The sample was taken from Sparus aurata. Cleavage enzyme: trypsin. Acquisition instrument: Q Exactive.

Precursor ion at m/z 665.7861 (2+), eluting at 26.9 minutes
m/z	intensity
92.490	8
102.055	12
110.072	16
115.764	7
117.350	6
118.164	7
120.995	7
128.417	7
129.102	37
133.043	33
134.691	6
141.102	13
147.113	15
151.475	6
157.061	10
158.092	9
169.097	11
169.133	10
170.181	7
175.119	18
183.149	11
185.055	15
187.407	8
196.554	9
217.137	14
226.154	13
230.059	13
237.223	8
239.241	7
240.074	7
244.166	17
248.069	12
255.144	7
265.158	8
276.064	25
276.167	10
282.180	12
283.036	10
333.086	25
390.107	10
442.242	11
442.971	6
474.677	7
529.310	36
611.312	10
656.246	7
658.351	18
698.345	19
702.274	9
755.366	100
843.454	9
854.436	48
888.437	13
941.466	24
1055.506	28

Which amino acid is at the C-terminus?
Arginine [R].

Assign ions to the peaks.
133.043: a1
158.092: y1-17
175.119: y1
248.069: a2
276.064: b2
276.167: y2
333.086: b3
390.107: b4
611.312: y5
698.345: y6
755.366: y7
854.436: y8
941.466: y9
1055.506: y11

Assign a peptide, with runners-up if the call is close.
{"C(cam)DGGSVGSYTATR": "99%"}

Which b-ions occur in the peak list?
b2, b3 and b4.

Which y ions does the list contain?
y1, y2, y5, y6, y7, y8, y9 and y11.

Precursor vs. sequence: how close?
A theoretical m/z of 665.7882 puts the error at -3.2 ppm.